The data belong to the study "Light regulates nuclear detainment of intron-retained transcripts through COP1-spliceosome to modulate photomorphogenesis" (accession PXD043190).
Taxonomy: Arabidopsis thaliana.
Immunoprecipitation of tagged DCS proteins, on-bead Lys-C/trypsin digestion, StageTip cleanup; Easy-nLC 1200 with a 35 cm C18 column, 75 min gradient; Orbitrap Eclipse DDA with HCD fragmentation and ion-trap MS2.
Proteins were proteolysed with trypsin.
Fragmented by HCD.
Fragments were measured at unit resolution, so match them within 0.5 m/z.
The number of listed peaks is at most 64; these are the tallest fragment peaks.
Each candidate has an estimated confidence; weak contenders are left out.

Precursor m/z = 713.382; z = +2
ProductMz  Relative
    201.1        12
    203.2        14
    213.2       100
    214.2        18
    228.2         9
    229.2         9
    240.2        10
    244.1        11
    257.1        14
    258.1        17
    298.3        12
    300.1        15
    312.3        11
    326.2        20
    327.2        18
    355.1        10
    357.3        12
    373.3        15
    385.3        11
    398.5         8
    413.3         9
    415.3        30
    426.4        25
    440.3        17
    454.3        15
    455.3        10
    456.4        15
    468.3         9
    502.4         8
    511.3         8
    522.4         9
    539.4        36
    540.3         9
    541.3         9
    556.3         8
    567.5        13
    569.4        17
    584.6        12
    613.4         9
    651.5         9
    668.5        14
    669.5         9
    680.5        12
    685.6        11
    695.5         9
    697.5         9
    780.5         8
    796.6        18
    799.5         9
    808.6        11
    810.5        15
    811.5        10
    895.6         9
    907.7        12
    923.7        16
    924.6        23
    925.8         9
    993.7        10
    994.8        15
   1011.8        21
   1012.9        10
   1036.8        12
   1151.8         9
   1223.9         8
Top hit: VLVNIEQQSPDIA
Est. probability: 0.99
Mods: none
Monoisotopic mass: 1424.7511 Da
Cleavages seen: 9 of 12
Residues the ladder does not order: V1-L2, P10-D11, I12-A13
Assignments: 203.2 = y2; 213.2 = b2; 312.3 = b3; 398.5 = a4; 415.3 = y4; 426.4 = b4; 502.4 = y5; 511.3 = a5; 522.4 = b5-NH3; 539.4 = b5; 540.3 = b5 isotope; 613.4 = y6-NH3; 651.5 = b6-NH3; 668.5 = b6; 796.6 = b7; 924.6 = b8; 993.7 = b9-H2O; 1011.8 = b9; 1012.9 = b9 isotope; 1223.9 = b11